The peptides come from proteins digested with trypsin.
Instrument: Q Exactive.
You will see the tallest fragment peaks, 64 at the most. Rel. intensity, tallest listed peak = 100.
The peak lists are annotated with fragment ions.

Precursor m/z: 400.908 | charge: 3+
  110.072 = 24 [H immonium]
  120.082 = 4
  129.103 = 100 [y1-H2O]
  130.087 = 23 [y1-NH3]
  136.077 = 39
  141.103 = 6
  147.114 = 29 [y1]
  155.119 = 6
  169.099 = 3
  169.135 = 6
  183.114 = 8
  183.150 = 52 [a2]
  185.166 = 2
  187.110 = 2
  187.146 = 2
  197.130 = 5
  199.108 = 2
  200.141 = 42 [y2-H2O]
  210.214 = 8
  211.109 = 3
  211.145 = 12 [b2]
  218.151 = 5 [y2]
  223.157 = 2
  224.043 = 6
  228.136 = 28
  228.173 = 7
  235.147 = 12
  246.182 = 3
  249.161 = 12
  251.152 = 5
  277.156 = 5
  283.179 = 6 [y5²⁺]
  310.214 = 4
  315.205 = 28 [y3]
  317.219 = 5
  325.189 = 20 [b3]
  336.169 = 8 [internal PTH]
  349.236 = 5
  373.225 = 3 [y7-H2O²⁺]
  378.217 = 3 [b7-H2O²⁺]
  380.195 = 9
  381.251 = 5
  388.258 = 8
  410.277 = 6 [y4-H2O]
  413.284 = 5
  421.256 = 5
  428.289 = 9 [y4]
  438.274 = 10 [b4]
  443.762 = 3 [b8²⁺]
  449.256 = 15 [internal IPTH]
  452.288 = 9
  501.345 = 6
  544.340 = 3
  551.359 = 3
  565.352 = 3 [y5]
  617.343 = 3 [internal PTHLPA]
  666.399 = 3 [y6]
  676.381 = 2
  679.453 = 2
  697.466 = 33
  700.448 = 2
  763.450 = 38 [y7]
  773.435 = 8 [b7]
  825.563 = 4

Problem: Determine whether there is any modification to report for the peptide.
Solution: No modification to report.

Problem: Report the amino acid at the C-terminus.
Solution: That is lysine (K).

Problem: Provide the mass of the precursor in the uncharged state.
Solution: By the relation M = (m/z − 1.00728) × 3, M is 1199.702 Da.

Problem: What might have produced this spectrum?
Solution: PINIPTHLPAK
Certainty: 0.99
Competing matches: n/a

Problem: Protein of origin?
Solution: Homoserine O-acetyltransferase (metAA, P54167), residues 2 to 12.

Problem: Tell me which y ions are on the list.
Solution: y1, y2, y3, y4, y5, y6 and y7.

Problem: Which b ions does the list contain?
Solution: b2, b3, b4, b7 and b8.